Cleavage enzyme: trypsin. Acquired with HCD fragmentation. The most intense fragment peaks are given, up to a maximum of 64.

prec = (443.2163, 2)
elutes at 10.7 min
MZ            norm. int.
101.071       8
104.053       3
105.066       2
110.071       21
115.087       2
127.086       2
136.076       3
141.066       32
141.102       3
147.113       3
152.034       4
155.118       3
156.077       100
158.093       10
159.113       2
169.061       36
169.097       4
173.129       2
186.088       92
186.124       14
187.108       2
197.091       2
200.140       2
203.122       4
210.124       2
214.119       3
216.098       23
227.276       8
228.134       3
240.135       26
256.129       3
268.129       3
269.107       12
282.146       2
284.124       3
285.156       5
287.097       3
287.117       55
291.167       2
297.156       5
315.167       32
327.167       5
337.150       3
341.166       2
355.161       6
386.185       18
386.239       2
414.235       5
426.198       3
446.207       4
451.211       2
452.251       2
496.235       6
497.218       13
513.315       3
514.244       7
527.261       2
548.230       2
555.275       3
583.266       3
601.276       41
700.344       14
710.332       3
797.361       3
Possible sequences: {"ANVSQVMH": 0.99}
Monoisotopic mass: 884.4174 Da; Mass error: +0.7 ppm; Bond coverage: 6 of 7; Observed mass: 884.418 Da; Cleavage: one end was not made by the enzyme
Assignments: 101.071 is immonium Q, 104.053 is immonium M, 110.071 is immonium H, 156.077 is y1, 158.093 is a2, 159.113 is VS-CO internal, 169.061 is b2-NH3, 169.097 is VS-H2O internal, 186.088 is b2, 186.124 is NV-CO internal, 187.108 is VS internal, 200.140 is QV-CO internal, 214.119 is NV internal, 216.098 is SQ internal, 228.134 is QV internal, 268.129 is b3-NH3, 269.107 is y2-H2O, 285.156 is b3, 287.117 is y2, 297.156 is VSQ-H2O internal, 315.167 is VSQ internal, 355.161 is b4-NH3, 386.185 is y3, 414.235 is VSQV internal, 446.207 is SQVM internal, 496.235 is y4-H2O, 497.218 is y4-NH3, 514.244 is y4, 583.266 is y5-H2O, 601.276 is y5, 700.344 is y6, 797.361 is y7-NH3